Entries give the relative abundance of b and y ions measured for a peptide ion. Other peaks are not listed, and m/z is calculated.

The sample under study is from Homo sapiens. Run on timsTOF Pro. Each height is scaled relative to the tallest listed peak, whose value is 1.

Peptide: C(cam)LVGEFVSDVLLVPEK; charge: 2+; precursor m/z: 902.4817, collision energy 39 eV
274.1220:0.52 <b2> / 373.1904:0.51 <b3> / 373.2082:1.00 <y3> / 430.2119:0.34 <b4> / 472.2766:0.49 <y4> / 559.2545:0.57 <b5> / 585.3607:0.36 <y5> / 698.4447:0.50 <y6> / 706.3229:0.24 <b6> / 797.5131:0.22 <y7> /
805.3913:0.36 <b7> / 912.5400:0.29 <y8> / 999.5721:0.28 <y9> / 1007.4503:0.07 <b9> / 1098.6405:0.19 <y10> / 1106.5187:0.14 <b10> / 1219.6028:0.17 <b11> / 1245.7089:0.22 <y11> / 1332.6868:0.07 <b12> / 1374.7515:0.07 <y12> /
1431.7552:0.42 <b13> / 1431.7729:0.26 <y13> / 1530.8414:0.16 <y14>

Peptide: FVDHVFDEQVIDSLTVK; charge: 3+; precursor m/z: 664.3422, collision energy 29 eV
460.3130:0.53 <y4> / 495.2218:0.77 <b8++> / 499.2299:0.13 <b4> / 547.3450:0.64 <y5> / 559.2511:1.00 <b9++> / 598.2984:0.33 <b5> / 662.3719:0.49 <y6> / 665.3273:0.60 <b11++> / 745.3668:0.66 <b6> / 775.4560:0.71 <y7> /
874.5244:0.70 <y8> / 989.4363:0.77 <b8> / 1117.4949:0.34 <b9>

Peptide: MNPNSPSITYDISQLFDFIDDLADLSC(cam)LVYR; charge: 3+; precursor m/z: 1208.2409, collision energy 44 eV
338.1823:1.00 <y2> / 437.2507:0.54 <y3> / 457.1864:0.86 <b4> / 544.2184:0.38 <b5> / 550.3348:0.60 <y4> / 710.3654:0.49 <y5> / 797.3975:0.87 <y6> / 841.3873:0.68 <b8> / 910.4815:0.43 <y7> / 942.4349:0.25 <b9> /
1025.5084:0.44 <y8> / 1096.5455:0.56 <y9> / 1102.0406:0.44 <y18++> / 1105.4983:0.24 <b10> / 1209.6296:0.10 <y10> / 1220.5253:0.62 <b11> / 1259.6122:0.48 <y21++> / 1333.6093:0.52 <b12> / 1420.6414:0.75 <b13> / 1439.6835:0.10 <y12> /
1548.6998:0.23 <b14> / 1552.7676:0.43 <y13> / 1661.7839:0.26 <b15> / 1699.8359:0.37 <y14>

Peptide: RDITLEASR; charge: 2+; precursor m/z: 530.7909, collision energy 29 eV
333.1881:0.86 <y3> / 486.2671:0.54 <b4> / 575.3148:0.77 <y5> / 599.3511:0.63 <b5> / 676.3624:0.34 <y6> / 728.3937:0.60 <b6> / 789.4465:0.26 <y7> / 799.4308:1.00 <b7>

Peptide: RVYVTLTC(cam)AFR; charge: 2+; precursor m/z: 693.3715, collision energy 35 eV
518.3085:1.00 <b4> / 619.3562:0.38 <b5> / 654.3028:0.23 <y5> / 732.4403:0.36 <b6> / 833.4880:0.26 <b7> / 868.4346:0.84 <y7> / 967.5030:0.14 <y8> / 993.5186:0.11 <b8> / 1064.5558:0.52 <b9> / 1130.5663:0.35 <y9> /
1211.6241:0.38 <b10> / 1229.6348:0.74 <y10>